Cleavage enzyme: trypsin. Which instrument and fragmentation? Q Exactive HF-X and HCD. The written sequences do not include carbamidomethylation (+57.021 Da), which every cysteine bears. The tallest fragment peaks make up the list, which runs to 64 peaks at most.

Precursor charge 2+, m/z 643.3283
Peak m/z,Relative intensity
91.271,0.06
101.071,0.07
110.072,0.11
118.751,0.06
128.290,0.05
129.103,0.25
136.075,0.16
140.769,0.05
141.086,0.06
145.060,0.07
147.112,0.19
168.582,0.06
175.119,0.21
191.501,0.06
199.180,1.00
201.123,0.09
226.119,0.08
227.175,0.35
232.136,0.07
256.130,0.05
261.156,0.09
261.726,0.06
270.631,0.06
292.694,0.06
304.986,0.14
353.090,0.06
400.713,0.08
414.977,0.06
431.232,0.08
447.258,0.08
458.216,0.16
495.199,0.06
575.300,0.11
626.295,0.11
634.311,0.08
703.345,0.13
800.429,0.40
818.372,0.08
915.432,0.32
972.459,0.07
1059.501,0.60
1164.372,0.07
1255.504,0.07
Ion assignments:
175.12	y1
232.14	y2
431.23	y4
575.30	y6
703.35	y7
818.37	y8
915.43	y9
458.22	y9++
1059.50	y11
227.18	b2
199.18	a2
634.31	precursor-H2O++
145.06	int(GS)
101.07	imm(Q)
Call: ILGSPDQSGQAGR
Estimated confidence: 0.99
Lower-ranked matches: -
Mods: none
Elemental formula: C52H88N18O20
Calculated mass: 1284.6422 Da
Mass error: -0.1 ppm
Share of listed intensity explained: 54%
Bonds covered: 8 of 12
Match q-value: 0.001